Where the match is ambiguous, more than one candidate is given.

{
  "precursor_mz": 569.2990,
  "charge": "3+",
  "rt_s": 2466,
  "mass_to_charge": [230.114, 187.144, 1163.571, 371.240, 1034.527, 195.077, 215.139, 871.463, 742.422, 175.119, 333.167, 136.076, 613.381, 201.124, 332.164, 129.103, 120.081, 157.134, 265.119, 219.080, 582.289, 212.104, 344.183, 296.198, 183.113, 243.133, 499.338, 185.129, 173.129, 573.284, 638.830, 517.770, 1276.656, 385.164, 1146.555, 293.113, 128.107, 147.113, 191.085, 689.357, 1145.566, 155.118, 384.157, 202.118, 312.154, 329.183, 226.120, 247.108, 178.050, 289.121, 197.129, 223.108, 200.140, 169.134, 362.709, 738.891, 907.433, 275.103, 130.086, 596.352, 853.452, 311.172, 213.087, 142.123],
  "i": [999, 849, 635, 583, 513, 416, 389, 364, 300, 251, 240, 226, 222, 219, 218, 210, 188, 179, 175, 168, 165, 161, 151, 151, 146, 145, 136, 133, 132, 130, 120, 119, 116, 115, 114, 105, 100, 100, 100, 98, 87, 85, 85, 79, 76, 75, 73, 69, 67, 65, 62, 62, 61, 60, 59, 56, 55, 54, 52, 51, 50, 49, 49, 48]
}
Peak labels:
| m/z | ion |
|---|---|
| 136.08 | Y immonium |
| 169.13 | int(PV-28) |
| 173.13 | int(VT-28) |
| 175.12 | y1 |
| 183.11 | int(VT-18) |
| 187.14 | int(TI-28) |
| 197.13 | int(PV) |
| 201.12 | int(VT) |
| 202.12 | a2 |
| 212.10 | b2-18 |
| 213.09 | b2-17 |
| 215.14 | int(TI) |
| 230.11 | b2 |
| 243.13 | int(IE) |
| 265.12 | int(EY-28) |
| 275.10 | int(EY-18) |
| 293.11 | int(EY) |
| 311.17 | b3-18 |
| 312.15 | b3-17 |
| 329.18 | b3 |
| 344.18 | int(TIE) |
| 362.71 | y6-18(2+) |
| 371.24 | y3 |
| 499.34 | y4 |
| 517.77 | y8(2+) |
| 573.28 | y9-18(2+) |
| 582.29 | y9(2+) |
| 596.35 | y5-17 |
| 613.38 | y5 |
| 638.83 | y10(2+) |
| 689.36 | y11(2+) |
| 738.89 | y12(2+) |
| 742.42 | y6 |
| 853.45 | y7-18 |
| 871.46 | y7 |
| 1034.53 | y8 |
| 1145.57 | y9-18 |
| 1146.56 | y9-17 |
| 1163.57 | y9 |
| 1276.66 | y10 |
ID: TQVTIEYEENKPVR
Assignment confidence: very strong
Modifications: none; Elemental formula: C74H120N20O26; Theoretical neutral mass: 1704.8683 Da; Precursor mass error: +4.0 ppm; Cleavages seen: 11 of 13; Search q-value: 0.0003; Neutral mass: 1704.875 Da; Residues whose order the peaks leave open: T1-Q2, P12-V13

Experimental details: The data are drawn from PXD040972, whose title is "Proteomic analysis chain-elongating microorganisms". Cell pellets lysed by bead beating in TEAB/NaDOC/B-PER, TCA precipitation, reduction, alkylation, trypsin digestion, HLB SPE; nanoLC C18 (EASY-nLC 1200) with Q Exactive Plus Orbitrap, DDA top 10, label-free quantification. Recorded for this sample: organism: Clostridium kluyveri-dominated enrichment culture; material: cell pellet; medium: mineral medium. Protease: trypsin. Note that fragmentation was by HCD.